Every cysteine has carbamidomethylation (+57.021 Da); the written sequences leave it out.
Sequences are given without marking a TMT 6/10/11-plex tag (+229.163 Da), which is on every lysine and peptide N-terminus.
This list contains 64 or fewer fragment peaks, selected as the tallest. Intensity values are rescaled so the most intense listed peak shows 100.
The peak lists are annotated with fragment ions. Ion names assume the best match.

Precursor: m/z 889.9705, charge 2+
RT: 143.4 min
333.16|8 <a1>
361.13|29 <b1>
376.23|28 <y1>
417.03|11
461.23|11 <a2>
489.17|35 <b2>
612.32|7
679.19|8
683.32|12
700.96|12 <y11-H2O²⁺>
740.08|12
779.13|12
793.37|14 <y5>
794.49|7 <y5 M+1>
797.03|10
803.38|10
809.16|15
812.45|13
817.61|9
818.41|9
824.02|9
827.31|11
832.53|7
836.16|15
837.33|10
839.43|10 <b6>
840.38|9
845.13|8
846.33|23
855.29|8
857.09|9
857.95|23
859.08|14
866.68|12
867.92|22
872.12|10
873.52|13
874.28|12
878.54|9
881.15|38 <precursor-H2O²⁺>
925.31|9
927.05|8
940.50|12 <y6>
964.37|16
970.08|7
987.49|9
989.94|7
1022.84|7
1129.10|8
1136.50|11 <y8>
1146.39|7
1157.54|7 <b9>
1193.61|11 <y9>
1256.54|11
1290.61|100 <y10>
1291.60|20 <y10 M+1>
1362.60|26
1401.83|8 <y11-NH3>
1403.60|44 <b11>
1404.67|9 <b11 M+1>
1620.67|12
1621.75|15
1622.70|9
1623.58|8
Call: MQPGPVFGNMDK
Confidence: 0.99
Calculated monoisotopic mass: 1777.9261 Da; Share of listed intensity explained: 45%; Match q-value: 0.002; Protein: VIP36-like protein (Lman2l, P59481); Taxon: Mus musculus

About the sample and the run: This one is from Mus musculus. Protease for the digest: trypsin. The instrument in this experiment was Orbitrap Fusion Lumos; ions were fragmented by CID. Expect fragment mass errors of up to 0.5 m/z.